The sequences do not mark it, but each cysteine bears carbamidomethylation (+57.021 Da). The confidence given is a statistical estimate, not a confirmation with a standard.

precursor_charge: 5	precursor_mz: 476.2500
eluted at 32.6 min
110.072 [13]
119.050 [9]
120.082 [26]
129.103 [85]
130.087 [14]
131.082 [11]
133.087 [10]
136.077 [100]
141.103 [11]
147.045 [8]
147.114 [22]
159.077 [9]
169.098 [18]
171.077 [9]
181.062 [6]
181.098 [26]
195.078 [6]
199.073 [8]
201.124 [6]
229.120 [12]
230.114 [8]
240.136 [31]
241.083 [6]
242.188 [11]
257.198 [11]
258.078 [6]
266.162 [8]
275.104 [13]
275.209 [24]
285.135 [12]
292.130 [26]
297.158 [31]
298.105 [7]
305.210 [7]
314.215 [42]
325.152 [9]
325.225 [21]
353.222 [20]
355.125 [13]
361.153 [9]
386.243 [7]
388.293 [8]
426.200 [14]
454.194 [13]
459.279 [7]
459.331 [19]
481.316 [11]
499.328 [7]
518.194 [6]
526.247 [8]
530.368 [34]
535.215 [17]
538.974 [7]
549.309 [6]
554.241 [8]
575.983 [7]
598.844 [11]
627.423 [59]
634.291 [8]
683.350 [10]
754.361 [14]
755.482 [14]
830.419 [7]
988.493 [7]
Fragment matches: 147.114 [y1], 275.209 [y2], 388.293 [y3], 459.331 [y4], 530.368 [y5], 627.423 [y6], 314.215 [y6(2+)], 755.482 [y8], 538.974 [y16(3+)], 292.130 [b2], 535.215 [b5], 634.291 [b6], 129.103 [y1-H2O], 130.087 [y1-NH3], 257.198 [y2-H2O], 275.104 [b2-NH3], 518.194 [b5-NH3], 131.082 [internal SA-CO], 141.103 [internal AP-CO], 159.077 [internal SA], 169.098 [internal AP], 201.124 [internal VE-CO], 229.120 [internal VE], 230.114 [internal TGA], 240.136 [internal APA], 242.188 [internal IK], 266.162 [internal HK], 285.135 [internal FH], 297.158 [internal GAPA], 353.222 [internal PAAI], 481.316 [internal PAAIK], 110.072 [imm(H)], 120.082 [imm(F)], 136.077 [imm(Y)]
Best hit: YQEGGVESAFHKTSTGAPAAIKK
Probability: 99%
Molecular formula: C105H165N29O34
Theoretical neutral mass: 2376.2074 Da
Matched intensity: 72%
Stretches of unproven order: Y1-Q2, E3-G5, S8-T15, G16-A17

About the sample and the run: This sample is of Homo sapiens origin. Digested with trypsin. The fragmentation method was HCD.